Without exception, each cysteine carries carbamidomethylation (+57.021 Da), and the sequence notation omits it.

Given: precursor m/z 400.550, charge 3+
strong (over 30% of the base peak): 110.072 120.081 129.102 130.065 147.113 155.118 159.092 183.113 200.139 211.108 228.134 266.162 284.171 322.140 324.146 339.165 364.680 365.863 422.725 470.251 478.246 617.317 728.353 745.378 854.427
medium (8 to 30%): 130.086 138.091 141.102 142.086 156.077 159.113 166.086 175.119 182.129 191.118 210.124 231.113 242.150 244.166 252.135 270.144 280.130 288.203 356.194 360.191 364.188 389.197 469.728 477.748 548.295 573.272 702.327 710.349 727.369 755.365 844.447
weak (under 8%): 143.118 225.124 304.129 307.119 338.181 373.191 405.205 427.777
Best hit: NLQVQFWHK (confidence 99%)
Monoisotopic mass: 1198.6247 Da
From protein: Deoxyribonuclease-2-alpha (DNASE2, O00115)
Location: 250-258
Annotated peaks: y1 at 147.113, y2 at 284.171, y3 at 470.251, y4 at 617.317, y5 at 745.378, y5²⁺ at 373.191, y6 at 844.447, y6²⁺ at 422.725, b2 at 228.134, b3 at 356.194, y1-H2O at 129.102, y1-NH3 at 130.086, y2-H2O at 266.162, y5-NH3 at 728.353, y5-NH3²⁺ at 364.680, y7-NH3²⁺ at 478.246, b2-H2O at 210.124, b2-NH3 at 211.108, b3-H2O at 338.181, b3-NH3 at 339.165, a2 at 200.139, int. LQ at 242.150, int. WH at 324.146, H immonium at 110.072, F immonium at 120.081, W immonium at 159.092

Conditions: The biological material was derived from Homo sapiens. Note that fragmentation was by HCD.